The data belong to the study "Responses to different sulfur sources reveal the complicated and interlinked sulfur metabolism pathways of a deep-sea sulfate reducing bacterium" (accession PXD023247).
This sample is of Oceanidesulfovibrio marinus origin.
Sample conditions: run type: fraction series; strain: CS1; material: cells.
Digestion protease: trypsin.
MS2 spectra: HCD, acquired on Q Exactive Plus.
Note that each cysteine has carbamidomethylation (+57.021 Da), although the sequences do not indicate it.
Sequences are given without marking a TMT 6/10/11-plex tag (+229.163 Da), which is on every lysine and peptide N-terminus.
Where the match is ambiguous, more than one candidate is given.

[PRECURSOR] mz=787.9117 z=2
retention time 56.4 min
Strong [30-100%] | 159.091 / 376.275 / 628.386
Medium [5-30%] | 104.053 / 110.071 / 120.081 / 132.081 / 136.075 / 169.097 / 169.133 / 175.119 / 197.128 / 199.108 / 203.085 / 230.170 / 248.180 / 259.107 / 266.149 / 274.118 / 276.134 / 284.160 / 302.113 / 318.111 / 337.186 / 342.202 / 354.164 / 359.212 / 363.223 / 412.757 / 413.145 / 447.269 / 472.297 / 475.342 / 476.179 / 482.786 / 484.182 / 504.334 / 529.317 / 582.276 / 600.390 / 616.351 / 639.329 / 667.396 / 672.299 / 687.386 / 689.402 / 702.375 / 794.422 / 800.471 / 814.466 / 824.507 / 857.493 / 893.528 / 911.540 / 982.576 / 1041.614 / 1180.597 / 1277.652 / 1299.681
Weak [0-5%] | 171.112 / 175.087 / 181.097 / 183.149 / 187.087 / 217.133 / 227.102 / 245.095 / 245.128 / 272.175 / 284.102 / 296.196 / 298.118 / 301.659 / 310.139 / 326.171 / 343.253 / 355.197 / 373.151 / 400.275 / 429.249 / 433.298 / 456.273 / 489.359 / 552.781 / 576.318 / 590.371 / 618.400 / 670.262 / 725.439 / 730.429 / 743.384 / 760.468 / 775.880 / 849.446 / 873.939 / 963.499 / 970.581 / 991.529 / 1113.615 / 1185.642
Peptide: ELGVPVSAMADWA
Conf.: confident, 99%
Modified residues: only the fixed ones | Molecular formula: C68[13C]4H112N15[15N]O21S | Theoretical neutral mass: 1573.8013 Da | Precursor error: +4.8 ppm | Explained intensity: 40% | Backbone bonds with an ion: 10 of 12 | Protein match: Diaminopimelate epimerase (dapF, A0A6P1ZCQ3) | Location: 15-27 | Observed mass: 1573.809 Da | Termini: one end was not made by the enzyme | Order not shown by the fragments: A10-D11, W12-A13
Peak identities: immonium M 104.053, immonium W 159.091, cleaved tag 230.170, PVS-H2O internal 266.149, y_2+ 276.134, PVS internal 284.160, VPV internal 296.196, MAD internal 318.111, PVSA internal 355.197, b_1+ 359.212, y_3-H2O+ 373.151, b_2+ 472.297, b_3+ 529.317, a_4+ 600.390, b_4+ 628.386, b_5+ 725.439, b_6+ 824.507, b_7-H2O+ 893.528, b_7+ 911.540, b_8+ 982.576, b_9+ 1113.615, b_11+ 1299.681